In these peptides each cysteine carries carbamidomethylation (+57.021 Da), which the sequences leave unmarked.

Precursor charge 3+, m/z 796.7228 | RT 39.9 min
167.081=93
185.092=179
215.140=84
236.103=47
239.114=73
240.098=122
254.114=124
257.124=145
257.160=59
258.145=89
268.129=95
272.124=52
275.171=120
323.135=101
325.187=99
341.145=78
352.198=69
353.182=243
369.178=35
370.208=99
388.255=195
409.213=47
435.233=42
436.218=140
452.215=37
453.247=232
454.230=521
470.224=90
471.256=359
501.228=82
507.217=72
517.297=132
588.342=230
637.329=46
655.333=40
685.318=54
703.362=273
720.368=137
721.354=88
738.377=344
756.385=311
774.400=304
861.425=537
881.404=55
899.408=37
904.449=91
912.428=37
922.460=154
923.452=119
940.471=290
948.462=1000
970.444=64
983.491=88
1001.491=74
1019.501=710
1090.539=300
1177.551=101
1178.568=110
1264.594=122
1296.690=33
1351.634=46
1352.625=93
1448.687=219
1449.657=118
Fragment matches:
y2 +QK	275.171
y3 +L	388.255
y4 +E	517.297
y6 +DA	703.362
y7 +A	774.400
y8 +S	861.425
y9 +S	948.462
y10 +A	1019.501
y11 +A	1090.539
y13 +SS	1264.594
y14 +S	1351.634
y15 +P	1448.687
b2 +QQ	257.124
b3 +L	370.208
b4 +T	471.256
b6 +PS	655.333
b7 +T	756.385
b9 +PS	940.471
y2-H2O	257.160
y2-NH3	258.145
y10-H2O	1001.491
b2-H2O	239.114
b2-NH3	240.098
b3-H2O	352.198
b3-NH3	353.182
b4-H2O	453.247
b4-NH3	454.230
b6-H2O	637.329
b7-H2O	738.377
b9-H2O	922.460
b9-NH3	923.452
b14-NH3	1352.625
int. PS-H2O	167.081
int. PS	185.092
int. LT	215.140
int. SPS-H2O	254.114
int. SPS	272.124
int. PSPS	369.178
int. PSTPS	470.224
int. PSSSAA	501.228
Best hit: QQLTPSTPSPSSSAASSADAELQK 0.99
Modifications: none | Calculated monoisotopic mass: 2387.1452 Da | Matched intensity: 80% | Protein match: Early meiotic induction protein 1 (SMACR_09366, A0A8S8ZMT0) | Species: Sordaria macrospora | Measured neutral mass: 2387.147 Da | Order not fixed by the main ion series: P5-S6, P8-S9, D19-A20, Q23-K24

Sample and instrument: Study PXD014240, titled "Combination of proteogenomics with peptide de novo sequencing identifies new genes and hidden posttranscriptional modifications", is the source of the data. The specimen is from Sordaria macrospora. Experimental condition: strain: R19027 (wild type); genotype: wild type; genome: PRJNA391581; material: mycelium; time: 7 days; medium: BMM liquid medium; method: trypsin digestion, pH 8. The proteins were cleaved with trypsin.